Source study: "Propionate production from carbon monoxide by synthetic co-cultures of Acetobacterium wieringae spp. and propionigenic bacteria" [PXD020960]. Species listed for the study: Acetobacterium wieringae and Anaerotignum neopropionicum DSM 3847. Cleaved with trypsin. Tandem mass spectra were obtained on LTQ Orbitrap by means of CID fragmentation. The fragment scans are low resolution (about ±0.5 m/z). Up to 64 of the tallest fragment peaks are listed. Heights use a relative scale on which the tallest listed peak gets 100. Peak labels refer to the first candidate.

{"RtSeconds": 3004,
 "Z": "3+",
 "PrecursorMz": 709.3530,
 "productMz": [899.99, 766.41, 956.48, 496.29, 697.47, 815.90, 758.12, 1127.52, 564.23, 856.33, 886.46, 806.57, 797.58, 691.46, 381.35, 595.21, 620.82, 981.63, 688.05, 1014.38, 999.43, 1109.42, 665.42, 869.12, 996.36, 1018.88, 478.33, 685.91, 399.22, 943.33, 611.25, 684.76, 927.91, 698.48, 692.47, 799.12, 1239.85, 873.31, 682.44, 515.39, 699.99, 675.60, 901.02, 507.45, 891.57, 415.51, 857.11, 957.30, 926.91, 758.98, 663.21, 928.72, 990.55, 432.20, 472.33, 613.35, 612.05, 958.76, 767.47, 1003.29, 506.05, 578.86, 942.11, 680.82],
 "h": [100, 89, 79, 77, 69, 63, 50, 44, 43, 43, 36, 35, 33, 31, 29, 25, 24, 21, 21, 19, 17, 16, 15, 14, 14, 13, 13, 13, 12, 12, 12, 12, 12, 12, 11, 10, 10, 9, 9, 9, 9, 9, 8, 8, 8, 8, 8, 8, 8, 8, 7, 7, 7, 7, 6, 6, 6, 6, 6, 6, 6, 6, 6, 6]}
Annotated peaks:
y3 381.35
y4 496.29
y5 595.21
y6 758.12
y7 886.46
y8 999.43
y14++ 806.57
y16++ 891.57
y17++ 942.11
b5 515.39
b9 943.33
b9++ 472.33
b10 1014.38
b11 1127.52
b11++ 564.23
b12++ 620.82
b13++ 684.76
b14++ 766.41
b15++ 815.90
b16++ 873.31
b6-NH3 611.25
b18-H2O++ or y8-H2O 981.63
y6 M+1 758.98
Call: QDTGIIDAEALIQYVDSM(ox)K
Conf.: high
Molecular formula: C91H148N22O34S | Theoretical neutral mass: 2125.0249 Da | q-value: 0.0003 | Protein: Trifunctional nucleotide phosphoesterase protein YfkN (yfkN, A0A136WB94) | Organism: Anaerotignum neopropionicum